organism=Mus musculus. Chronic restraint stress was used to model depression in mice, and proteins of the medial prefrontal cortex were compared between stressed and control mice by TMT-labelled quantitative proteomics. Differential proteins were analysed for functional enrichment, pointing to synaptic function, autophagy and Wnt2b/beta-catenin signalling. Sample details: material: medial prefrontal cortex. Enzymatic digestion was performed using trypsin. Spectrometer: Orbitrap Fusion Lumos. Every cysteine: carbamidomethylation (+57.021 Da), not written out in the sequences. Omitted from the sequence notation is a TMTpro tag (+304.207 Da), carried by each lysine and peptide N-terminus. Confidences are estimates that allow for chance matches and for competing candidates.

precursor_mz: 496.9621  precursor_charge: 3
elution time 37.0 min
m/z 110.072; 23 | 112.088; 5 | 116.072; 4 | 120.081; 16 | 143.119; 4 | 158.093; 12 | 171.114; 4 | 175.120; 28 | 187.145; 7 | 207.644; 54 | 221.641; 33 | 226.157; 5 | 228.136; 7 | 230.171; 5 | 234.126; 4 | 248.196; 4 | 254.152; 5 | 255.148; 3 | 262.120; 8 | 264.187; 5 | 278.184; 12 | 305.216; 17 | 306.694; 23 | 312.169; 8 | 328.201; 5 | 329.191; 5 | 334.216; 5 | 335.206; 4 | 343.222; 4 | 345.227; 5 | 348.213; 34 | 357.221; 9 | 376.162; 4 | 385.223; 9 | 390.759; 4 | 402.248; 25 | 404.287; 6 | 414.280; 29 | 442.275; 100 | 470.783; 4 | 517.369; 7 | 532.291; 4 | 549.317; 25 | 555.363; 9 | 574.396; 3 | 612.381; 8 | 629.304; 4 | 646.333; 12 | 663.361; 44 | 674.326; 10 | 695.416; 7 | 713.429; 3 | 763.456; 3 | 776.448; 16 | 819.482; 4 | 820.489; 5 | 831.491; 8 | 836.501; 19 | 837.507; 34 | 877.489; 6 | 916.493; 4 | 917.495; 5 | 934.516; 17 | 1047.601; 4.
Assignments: 175.120 y1, 345.227 y3, 402.248 y4, 549.317 y5, 663.361 y6, 776.448 y7, 877.489 y8, 934.516 y9, 1047.601 y10, 442.275 b1, 221.641 b1++, 555.363 b2, 278.184 b2++, 612.381 b3, 306.694 b3++, 713.429 b4, 357.221 b4++, 470.783 b6++, 158.093 y1-NH3, 328.201 y3-NH3, 385.223 y4-NH3, 532.291 y5-NH3, 646.333 y6-NH3, 917.495 y9-NH3, 695.416 b4-H2O, 348.213 b4-H2O++, 414.280 a1, 143.119 internal LG-CO, 171.114 internal LG, 228.136 internal LN, 234.126 internal NF-CO, 262.120 internal NF, 376.162 internal NFGG, 110.072 imm H, 112.088 imm R-NH3, 120.081 imm F, 305.216 tag ion
Assignment: HLGTLNFGGIR
Confidence: secure, 99%
Modifications: only the fixed ones
Intensity explained: 72%
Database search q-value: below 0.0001
Source protein: V-type proton ATPase 116 kDa subunit a 1 (Atp6v0a1, Q9Z1G4)
Protein positions: 675-685
Order taken from the database: G9-I10